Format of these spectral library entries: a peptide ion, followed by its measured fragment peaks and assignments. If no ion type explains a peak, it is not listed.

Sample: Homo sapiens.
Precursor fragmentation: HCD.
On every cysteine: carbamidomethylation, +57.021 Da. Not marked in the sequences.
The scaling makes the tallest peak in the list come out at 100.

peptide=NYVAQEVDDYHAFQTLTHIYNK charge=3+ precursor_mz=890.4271
110.07 [17.31] [imm. H]  120.08 [19.04] [imm. F]  129.10 [17.70] [y1-H2O+]  136.08 [50.63] [imm. Y]  200.10 [8.31] [internal AQ]
250.12 [100.00] [a2+]  261.16 [8.37] [y2+]  278.11 [65.87] [b2+]  360.16 [10.95] [b3-NH3+]  377.18 [56.69] [b3+]
424.22 [24.01] [y3+]  537.30 [12.56] [y4+]  674.36 [11.21] [y5+]  775.41 [8.54] [y6+]  818.42 [10.05] [y13++]
933.45 [12.99] [y15++]  982.97 [10.93] [y16++]  1038.99 [7.68] [y17-NH3++]  1047.50 [11.88] [y17++]  1138.55 [11.14] [y19-NH3++]
1147.05 [39.77] [y19++]  1188.08 [10.17] [y20-NH3++]  1196.59 [20.53] [y20++]  1264.67 [10.63] [y10+]  1335.70 [13.68] [y11+]
1472.77 [9.59] [y12+]
ID confidence: 99%

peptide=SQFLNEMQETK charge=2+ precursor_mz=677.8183
120.08 [2.35] [imm. F]  129.10 [2.18] [y1-H2O+]  130.09 [2.38] [y1-NH3+]  147.11 [5.47] [y1+]  188.10 [2.78] [a2+]
199.07 [6.23] [b2-NH3+]  216.10 [97.41] [b2+]  248.16 [14.23] [y2+]  359.19 [4.87] [y3-H2O+]  363.17 [52.54] [b3+]
377.20 [11.98] [y3+]  448.26 [4.25] [a4+]  476.25 [5.69] [b4+]  505.26 [12.76] [y4+]  570.27 [17.98] [y9++]
636.30 [21.85] [y5+]  668.81 [5.95] [prec-H2O++]  669.31 [17.13] [prec-NH3++]  702.31 [3.99] [b6-NH3+]  765.35 [12.13] [y6+]
879.39 [74.80] [y7+]  992.47 [52.69] [y8+]  1139.54 [100.00] [y9+]
ID confidence: 99%